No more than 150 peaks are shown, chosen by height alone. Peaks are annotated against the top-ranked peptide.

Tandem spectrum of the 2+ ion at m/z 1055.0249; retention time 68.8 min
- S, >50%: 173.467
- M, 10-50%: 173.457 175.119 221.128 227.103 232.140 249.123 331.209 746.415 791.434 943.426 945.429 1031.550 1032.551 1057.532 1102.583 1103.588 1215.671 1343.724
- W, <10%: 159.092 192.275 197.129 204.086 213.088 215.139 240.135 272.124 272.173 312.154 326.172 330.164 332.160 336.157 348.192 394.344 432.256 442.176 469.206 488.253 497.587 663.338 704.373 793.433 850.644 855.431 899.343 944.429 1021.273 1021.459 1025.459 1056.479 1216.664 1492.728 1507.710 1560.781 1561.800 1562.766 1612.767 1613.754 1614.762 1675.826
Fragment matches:
y1 +R	175.119
y2 +G	232.140
y3 +V	331.209
y7	746.415
y10 +GEV	1031.550
y11 +A	1102.583
y12 +I	1215.671
y13 +Q	1343.724
y15 +GC(+57.02)	1560.781
b2 +TF	249.123
b3 +V	348.192
a2	221.128
internal EVT-18	312.154
internal EVT	330.164
y10 13C	1032.551
y11 13C	1103.588
y12 13C	1216.664
Shortlist:
  TFVSNGC(+57.02)QIAGEVTNSIVGR: 0.99
Modifications: carbamidomethylation on C7 | Chemical formula: C88H145N27O31S | Mass error: +1.5 ppm | Intensity explained: 35%

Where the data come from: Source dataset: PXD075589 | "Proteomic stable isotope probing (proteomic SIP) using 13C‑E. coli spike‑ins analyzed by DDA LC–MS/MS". The sample: organism: mouse gut microbiome with Escherichia coli spike-in; material: feces peptides spiked with E. coli peptides; treatment: 13C-labeled E. coli peptide spike-in; dose: 2 atom% 13C. Protein digestion was performed with trypsin. The mass spectrometer used was Orbitrap Fusion, with HCD as the fragmentation method.